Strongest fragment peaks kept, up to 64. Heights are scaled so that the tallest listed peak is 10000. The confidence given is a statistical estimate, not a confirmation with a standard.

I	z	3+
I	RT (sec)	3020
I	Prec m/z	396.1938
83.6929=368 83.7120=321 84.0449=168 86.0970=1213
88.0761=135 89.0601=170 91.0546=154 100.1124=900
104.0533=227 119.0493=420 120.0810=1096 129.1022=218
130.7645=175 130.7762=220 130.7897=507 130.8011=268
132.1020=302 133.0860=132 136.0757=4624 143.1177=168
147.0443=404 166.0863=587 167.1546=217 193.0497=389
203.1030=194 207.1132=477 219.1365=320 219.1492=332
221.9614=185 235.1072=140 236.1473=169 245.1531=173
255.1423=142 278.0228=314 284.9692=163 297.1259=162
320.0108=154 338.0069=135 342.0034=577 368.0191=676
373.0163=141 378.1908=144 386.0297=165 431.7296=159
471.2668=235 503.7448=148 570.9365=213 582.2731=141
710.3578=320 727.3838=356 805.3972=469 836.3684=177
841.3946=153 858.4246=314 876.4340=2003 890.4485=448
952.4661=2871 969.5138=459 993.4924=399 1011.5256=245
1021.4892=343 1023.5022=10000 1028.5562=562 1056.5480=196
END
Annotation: 166.0863 is y1; 297.1259 is y2; 582.2731 is y4; 952.4661 is y7; 1023.5022 is y8; 235.1072 is b2; 890.4485 is b7; 1021.4892 is b8; 836.3684 is y6-NH3; 503.7448 is y8-NH3²⁺; 207.1132 is a2; 993.4924 is a8; 84.0449 is Imm-E-H2O; 104.0533 is Imm-M; 120.0810 is Imm-F; 136.0757 is Imm-Y
Ranking:
1. YAVRDREMF	confident
Chemical formula: C52H79N15O15S
Precursor error: -0.4 ppm
Intensity explained: 57%
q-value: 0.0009

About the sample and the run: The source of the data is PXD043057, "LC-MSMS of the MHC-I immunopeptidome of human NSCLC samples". The origin of the sample is Homo sapiens. Sample details: material: lung tumor tissue; clinical group: non-small cell lung carcinoma; extract: MHC class I immunoprecipitation (W6/32), eluted peptides. The peptides went into the measurement without being digested by a protease. Analysis was carried out on orbitrap.